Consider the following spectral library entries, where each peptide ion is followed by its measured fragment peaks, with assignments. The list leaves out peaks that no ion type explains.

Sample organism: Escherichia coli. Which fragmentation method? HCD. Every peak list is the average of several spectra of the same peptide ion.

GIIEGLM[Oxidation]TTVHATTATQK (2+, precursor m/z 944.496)
101.071:19 [immonium Q]
129.102:47 [y1-H2O]
130.086:22 [y1-NH3]
143.118:35 [a2]
147.113:41 [y1]
171.113:43 [b2]
258.146:20 [y2-NH3]
275.172:19 [y2]
284.197:47 [b3]
376.223:35 [y3]
447.257:23 [y4]
470.262:35 [b5]
548.307:24 [y5]
649.353:37 [y6]
706.374:19 [y14-CH4SO++]
706.878:25 [y14-CH4SO++ 13C]
720.386:47 [y7]
738.381:42 [y14++]
738.882:49 [y14++ 13C]
802.903:18 [y15++]
857.447:89 [y8]
912.492:55 [p-CH4SO++]
912.997:100 [p-CH4SO++ 13C]
935.491:72 [p-H2O++]
1057.562:30 [y10]
1058.563:32 [y10 13C]
1158.609:57 [y11]
1241.650:33 [y12-CH4SO]
1305.649:37 [y12]
Confidence in the match: secure